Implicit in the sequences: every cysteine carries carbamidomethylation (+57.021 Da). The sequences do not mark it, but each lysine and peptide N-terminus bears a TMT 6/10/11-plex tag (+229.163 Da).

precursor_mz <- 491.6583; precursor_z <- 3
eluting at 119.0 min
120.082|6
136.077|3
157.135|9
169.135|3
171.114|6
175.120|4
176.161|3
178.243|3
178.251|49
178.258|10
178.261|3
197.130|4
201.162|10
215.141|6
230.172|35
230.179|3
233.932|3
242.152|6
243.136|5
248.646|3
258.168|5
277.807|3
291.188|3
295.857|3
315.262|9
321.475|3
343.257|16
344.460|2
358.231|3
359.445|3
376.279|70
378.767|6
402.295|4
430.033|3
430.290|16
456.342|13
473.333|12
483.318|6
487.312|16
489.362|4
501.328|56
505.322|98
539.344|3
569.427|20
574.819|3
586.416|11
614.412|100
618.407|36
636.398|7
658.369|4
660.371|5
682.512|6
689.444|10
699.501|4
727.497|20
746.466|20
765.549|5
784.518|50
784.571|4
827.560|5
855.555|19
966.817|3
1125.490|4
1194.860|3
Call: ISALLGALEK
Confidence in the match: near certain, 99%
Mods: only the fixed ones | Formula: C62[13C]8H123N13[15N]2O18 | Precursor mass error: +10.2 ppm | Matched intensity: 73% | Cleavages seen: 9 of 9 | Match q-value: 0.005 | Source protein: Transcriptional regulator, MarR family (Dhaf_2360, B8FTF6) | Taxon: Desulfitobacterium hafniense | Measured neutral mass: 1471.953 Da | Order taken from the database: none
Fragment annotation: int(LG) 171.11; int(LE-CO) 215.14; tag ion 230.17; int(LGA) 242.15; int(LE) 243.14; a(1) 315.26; b(1) 343.26; y(1) 376.28; a(2) 402.30; b(2) 430.29; a(3) 473.33; b(3)-H2O 483.32; y(2)-H2O 487.31; b(3) 501.33; y(2) 505.32; a(4) 586.42; b(4) 614.41; y(3) 618.41; y(4) 689.44; a(5) 699.50; b(5) 727.50; y(5) 746.47; b(6) 784.52; a(7) 827.56; b(7) 855.56

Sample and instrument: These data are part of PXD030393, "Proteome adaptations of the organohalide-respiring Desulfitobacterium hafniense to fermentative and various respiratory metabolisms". This sample is of Desulfitobacterium hafniense DCB-2 origin. Recorded for this sample: strain: DCB-2; material: cells; extract: OFF-Gel peptide fraction; fraction: 07. Proteolytic enzyme: trypsin. Instrument: Orbitrap Fusion Lumos, HCD.